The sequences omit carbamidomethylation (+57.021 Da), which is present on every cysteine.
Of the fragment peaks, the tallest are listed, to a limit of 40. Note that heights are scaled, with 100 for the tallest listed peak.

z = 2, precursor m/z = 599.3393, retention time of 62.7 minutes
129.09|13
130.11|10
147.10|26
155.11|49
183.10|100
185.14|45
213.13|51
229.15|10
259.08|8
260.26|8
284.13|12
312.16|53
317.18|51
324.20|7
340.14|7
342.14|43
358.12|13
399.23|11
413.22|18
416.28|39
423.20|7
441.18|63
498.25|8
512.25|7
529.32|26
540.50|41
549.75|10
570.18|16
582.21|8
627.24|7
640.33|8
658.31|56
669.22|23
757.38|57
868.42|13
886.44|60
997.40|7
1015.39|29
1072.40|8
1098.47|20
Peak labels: 147.10 y1 +K, 260.26 y2 +I, 317.18 y3 +G, 416.28 y4 +V, 529.32 y5 +I, 658.31 y6 +E, 757.38 y7 +V, 886.44 y8 +E, 1015.39 y9 +E, 1072.40 y10 +G, 183.10 b2 +(+26)-VG, 312.16 b3 +E, 441.18 b4 +E, 669.22 b6 +VE, 129.09 y1-H2O, 399.23 y4-NH3, 640.33 y6-H2O, 868.42 y8-H2O, 997.40 y9-H2O, 423.20 b4-H2O, 155.11 a2, 284.13 a3, 413.22 a4
Putative peptide: (+26)-VGEEVEIVGIK
Posterior probability: 85%
Other candidates: none
Theoretical neutral mass: 1196.6653 Da | Error: -1.0 ppm | Share of listed intensity explained: 70% | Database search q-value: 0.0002 | Observed mass: 1196.664 Da | Stretches of unproven order: none

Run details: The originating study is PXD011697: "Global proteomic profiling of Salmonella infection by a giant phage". The material is from Salmonella phage SPN3US. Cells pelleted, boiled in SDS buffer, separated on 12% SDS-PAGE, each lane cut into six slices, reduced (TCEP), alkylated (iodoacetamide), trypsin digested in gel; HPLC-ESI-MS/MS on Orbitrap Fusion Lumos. Experimental condition: material: cells; medium: M9CA medium with glucose. Peptides were produced with trypsin as the protease. The mass spectrometer used for acquisition was Orbitrap Fusion Lumos. Fragment tolerance: 0.5 m/z.